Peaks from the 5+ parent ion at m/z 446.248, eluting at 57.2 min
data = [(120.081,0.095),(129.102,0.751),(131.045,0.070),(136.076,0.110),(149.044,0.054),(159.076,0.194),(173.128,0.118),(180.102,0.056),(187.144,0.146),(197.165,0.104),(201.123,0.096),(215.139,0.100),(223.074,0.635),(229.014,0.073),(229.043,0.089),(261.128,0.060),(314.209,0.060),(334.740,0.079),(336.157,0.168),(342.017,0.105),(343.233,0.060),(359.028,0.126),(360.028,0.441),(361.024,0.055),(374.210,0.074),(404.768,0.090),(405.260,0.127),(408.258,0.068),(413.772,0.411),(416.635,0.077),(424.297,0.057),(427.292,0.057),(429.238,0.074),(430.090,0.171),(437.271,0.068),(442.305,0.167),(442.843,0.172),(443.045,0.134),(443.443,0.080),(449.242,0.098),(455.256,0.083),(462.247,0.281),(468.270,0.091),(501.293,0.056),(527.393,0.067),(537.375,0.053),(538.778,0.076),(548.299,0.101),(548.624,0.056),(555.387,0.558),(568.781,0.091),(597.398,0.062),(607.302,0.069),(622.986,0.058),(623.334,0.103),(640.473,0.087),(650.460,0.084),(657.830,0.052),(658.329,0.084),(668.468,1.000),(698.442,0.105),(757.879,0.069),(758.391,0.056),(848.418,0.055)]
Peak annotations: 462.247 y4+, 848.418 y7+ +EEK, 538.778 y9++ +DI, 607.302 y10++ +H, 657.830 y11++ +T, 757.879 y13++ +SI, 548.299 y14+++ +K, 343.233 b3+ +KTI, 455.256 b4-NH3+, 442.843 precursor-NH3^5, 443.045 precursor-NH3^5 isotope, 658.329 y11++ isotope
Best match: KTIEIKSITHDIEEKGVRM
Confidence: high, 90%
Elemental formula: C96H167N27O31S; Theoretical neutral mass: 2226.2042 Da; Cleavages seen: 8 of 18; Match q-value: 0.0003; Taxon: Homo sapiens; Precursor neutral mass: 2226.204 Da; Order taken from the database: K1-I3, E4-I5, S7-I8, D11-I12, E13-K15, G16-M19
Probable co-eluting peptide: KTLVLLM[Oxidation]G, 2+, precursor 445.77. Ions: 223.074 y2+, 336.157 y3+, 442.305 b4+, 449.242 y4+, 555.387 b5+, 668.468 b6+

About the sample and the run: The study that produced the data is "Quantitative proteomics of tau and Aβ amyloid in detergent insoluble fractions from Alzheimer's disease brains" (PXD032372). Sampled organism(s): Homo sapiens. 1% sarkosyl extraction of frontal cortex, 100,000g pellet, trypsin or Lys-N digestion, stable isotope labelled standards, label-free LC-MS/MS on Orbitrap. Sample details: material: frontal cortex; clinical group: Alzheimer's disease. Protease for the digest: Lys-N. Instrument and fragmentation method: Orbitrap Eclipse, HCD.